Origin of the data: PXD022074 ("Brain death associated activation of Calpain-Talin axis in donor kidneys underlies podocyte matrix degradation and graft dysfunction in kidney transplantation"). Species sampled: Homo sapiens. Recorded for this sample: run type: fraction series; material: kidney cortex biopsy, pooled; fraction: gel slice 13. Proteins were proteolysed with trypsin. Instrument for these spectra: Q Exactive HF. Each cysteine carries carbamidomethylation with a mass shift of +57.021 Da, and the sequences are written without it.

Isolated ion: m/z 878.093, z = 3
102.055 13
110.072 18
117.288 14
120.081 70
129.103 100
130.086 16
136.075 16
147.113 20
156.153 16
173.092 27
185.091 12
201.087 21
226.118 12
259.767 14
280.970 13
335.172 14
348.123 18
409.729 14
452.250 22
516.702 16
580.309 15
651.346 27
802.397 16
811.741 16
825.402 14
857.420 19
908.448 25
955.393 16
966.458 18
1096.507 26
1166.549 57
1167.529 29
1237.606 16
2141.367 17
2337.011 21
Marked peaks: imm E at 102.055, imm H at 110.072, imm F at 120.081, y1-18 at 129.103, y1-17 at 130.086, y1 at 147.113, a2 at 173.092, b2 at 201.087, b3 at 348.123, y4 at 452.250, y5 at 580.309, y6 at 651.346, b15-17(2+) at 825.402, y16(2+) at 908.448, y10 at 1166.549
Sequence: AEM(+15.99)DQILHGLDKVAEEWAQGTFK
Assignment confidence: strong
Other candidates: -
PTMs: oxidation on M3 | Chemical formula: C116H178N30O38S | Explained intensity: 58% | Backbone bonds with an ion: 8 of 22 | Organism: Homo sapiens